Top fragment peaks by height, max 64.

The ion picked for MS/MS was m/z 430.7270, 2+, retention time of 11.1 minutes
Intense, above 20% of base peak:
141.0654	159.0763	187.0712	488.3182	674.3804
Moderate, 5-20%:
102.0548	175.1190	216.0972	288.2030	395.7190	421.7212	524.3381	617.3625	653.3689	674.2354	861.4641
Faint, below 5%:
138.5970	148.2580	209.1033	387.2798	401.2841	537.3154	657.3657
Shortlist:
1) GEGESLIR | 0.99
Modifications: none
Calculated mass: 859.4399 Da
Precursor error: -0.6 ppm
Intensity explained: 75%
Cleavages seen: 6 of 7
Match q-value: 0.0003
Organism: Eubacterium maltosivorans
Observed mass: 859.439 Da
Peak assignments: 175.1190 -> y1; 288.2030 -> y2; 401.2841 -> y3; 488.3182 -> y4; 617.3625 -> y5; 674.3804 -> y6; 187.0712 -> b2; 159.0763 -> a2; 216.0972 -> a3; 421.7212 -> parent-H2O(2+); 102.0548 -> imm. E

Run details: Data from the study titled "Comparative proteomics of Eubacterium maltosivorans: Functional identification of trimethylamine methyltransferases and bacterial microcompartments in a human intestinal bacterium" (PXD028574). Sampled organism(s): Eubacterium maltosivorans. The sample: material: cells; medium: basal medium with 2.5 g/L peptone and 2.5 g/L yeast extract; treatment: carnitine; dose: 20 mM; time: late exponential phase. Proteins were subjected to digestion with trypsin. Note that the data were acquired on Orbitrap Exploris 480 with HCD fragmentation.